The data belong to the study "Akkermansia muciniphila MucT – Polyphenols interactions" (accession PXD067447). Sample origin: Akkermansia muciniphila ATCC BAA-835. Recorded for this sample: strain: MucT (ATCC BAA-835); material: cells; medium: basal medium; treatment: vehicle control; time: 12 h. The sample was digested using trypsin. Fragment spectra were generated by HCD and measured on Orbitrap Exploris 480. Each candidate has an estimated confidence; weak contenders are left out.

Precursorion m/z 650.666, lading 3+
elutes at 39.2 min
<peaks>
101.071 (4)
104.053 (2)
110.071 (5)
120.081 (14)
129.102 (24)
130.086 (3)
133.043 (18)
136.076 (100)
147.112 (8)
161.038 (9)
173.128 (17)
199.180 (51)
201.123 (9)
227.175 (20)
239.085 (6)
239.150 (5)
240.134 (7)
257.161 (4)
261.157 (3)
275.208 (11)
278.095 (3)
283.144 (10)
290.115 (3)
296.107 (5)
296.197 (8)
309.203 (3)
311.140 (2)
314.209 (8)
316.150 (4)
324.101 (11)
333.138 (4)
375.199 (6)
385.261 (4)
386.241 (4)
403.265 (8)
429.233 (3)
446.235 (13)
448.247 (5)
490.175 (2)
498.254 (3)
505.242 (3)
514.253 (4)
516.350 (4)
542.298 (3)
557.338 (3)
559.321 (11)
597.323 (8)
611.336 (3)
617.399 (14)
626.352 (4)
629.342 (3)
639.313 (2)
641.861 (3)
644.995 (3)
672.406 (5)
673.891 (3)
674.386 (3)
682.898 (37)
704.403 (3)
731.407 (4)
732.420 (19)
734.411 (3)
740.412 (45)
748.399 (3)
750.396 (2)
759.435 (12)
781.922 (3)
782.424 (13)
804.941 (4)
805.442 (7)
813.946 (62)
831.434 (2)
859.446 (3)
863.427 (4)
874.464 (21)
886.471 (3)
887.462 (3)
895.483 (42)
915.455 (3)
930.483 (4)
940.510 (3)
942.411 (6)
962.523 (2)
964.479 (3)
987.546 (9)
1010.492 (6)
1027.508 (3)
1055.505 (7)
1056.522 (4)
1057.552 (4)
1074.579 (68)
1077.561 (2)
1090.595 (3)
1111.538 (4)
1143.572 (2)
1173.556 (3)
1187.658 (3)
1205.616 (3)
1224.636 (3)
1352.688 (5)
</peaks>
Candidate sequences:
#1 GCYFDLRSIYDTIQKK (prob. 0.99)
Mods: none
Elemental formula: C88H136N22O26S
Monoisotopic mass: 1948.9717 Da
Bonds covered: 13 of 15
Source protein: Alanine--glyoxylate transaminase (Amuc_0703, B2UQ05)
Species: Akkermansia muciniphila
Precursor neutral mass: 1948.976 Da
Ion assignments:
Q immonium: 101.071
F immonium: 120.081
y1-H2O+: 129.102
y1-NH3+: 130.086
a2+: 133.043
Y immonium: 136.076
y1+: 147.112
b2+: 161.038
int(SI-CO): 173.128
int(SI): 201.123
int(QK): 257.161
y2+: 275.208
int(YF-CO): 283.144
a3+: 296.107
y5++: 309.203
int(YF): 311.140
b3+: 324.101
y3-NH3+: 386.241
y3+: 403.265
y7++: 448.247
y4+: 516.350
y14+++: 597.323
y5+: 617.399
y10++: 626.352
precursor-NH3+++: 644.995
y11-H2O++: 673.891
y11-NH3++: 674.386
y11++: 682.898
y12-H2O++: 731.407
y6+: 732.420
y12++: 740.412
y13-H2O++: 804.941
y13-H2O++ 13C: 805.442
y13++: 813.946
y14-H2O++: 886.471
y7+: 895.483
b8+: 942.411
a9+: 1027.508
b9+: 1055.505
Probable co-eluting peptide: LISLDSLLANNK (2+, m/z 650.88): b2+ 227.175, y2+ 261.157, b3+ 314.209, y3+ 375.199, y4+ 446.235, y5+ 559.321, y6+ 672.406, y7+ 759.435, y8+ 874.464, y9+ 987.546, y10+ 1074.579, y11+ 1187.658